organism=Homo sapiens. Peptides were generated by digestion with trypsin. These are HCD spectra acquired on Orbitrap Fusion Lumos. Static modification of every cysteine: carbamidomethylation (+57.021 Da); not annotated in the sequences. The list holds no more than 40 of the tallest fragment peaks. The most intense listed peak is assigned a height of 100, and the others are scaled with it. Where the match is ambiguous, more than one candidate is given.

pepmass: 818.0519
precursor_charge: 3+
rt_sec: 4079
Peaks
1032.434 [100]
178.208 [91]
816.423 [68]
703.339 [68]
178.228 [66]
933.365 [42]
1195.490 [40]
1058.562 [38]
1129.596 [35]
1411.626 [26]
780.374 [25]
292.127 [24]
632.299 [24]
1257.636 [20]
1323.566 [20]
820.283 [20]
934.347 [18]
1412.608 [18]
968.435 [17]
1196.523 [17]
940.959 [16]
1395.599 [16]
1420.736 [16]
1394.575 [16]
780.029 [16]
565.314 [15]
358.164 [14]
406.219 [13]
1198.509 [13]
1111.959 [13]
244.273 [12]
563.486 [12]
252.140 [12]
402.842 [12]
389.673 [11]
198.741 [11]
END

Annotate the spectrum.
- internal YQ, 292.13
- internal EDL, 358.16
- y5, 632.30
- y6, 703.34
- y7, 816.42
- b6, 820.28
- b7, 933.37
- b8-CH4SO, 968.44
- b8, 1032.43
- y8, 1058.56
- y9, 1129.60
- b9, 1195.49
- y10, 1257.64
- b10, 1323.57
- b11, 1394.58
- y11, 1420.74

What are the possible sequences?
1. [Acetyl]-M[Oxidation]DDREDLVYQAK[GG]LAEQAER: 99%

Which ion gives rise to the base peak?
The peak at m/z 1032.434 comes from b8, that is, the first 8 residues (MDDREDLV), charge 1+.

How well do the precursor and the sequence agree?
Since the calculated m/z is 818.0518, the error works out to +0.1 ppm.

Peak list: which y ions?
y5, y6, y7, y8, y9, y10 and y11.

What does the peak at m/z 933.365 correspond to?
The ion observed at m/z 933.365 is b7. It represents the first 7 residues (MDDREDL), charge 1+.